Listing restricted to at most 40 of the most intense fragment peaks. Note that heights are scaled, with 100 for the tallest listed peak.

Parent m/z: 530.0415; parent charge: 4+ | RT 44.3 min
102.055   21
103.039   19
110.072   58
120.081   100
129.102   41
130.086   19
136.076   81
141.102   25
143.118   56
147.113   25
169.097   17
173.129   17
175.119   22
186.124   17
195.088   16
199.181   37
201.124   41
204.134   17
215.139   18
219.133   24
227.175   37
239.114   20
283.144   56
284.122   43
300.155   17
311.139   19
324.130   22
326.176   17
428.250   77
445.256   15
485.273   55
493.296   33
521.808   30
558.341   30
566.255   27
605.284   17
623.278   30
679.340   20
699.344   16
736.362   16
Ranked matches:
  (+57.02)-LEGHELPADLPPHLIPPSK 20%
  LE(+57.02)GHELPADLPPHLIPPSK 10%
  other 70%
Positional isomers that this scan does not fully resolve.
Measured neutral mass: 2116.137 Da
Labelled peaks under the best match:
428.250 y4
110.072 immonium H
143.118 a1
284.122 int. PAD
129.102 y1-H2O
493.296 y9++
558.341 int. PPHLI
623.278 b5
147.113 y1
324.130 int. EGH
102.055 immonium E
130.086 y1-NH3
300.155 b2
736.362 b6
445.256 int. LPPH

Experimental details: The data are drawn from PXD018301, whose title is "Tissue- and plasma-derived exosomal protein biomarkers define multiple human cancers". The study covers Homo sapiens and Mus musculus. The sample: strain: 4T1 (breast cancer cell line); material: exosomes from cell culture supernatant; extract: sequential ultracentrifugation, tryptic digest. Enzymatic digestion was performed using trypsin. Fragmentation method: HCD.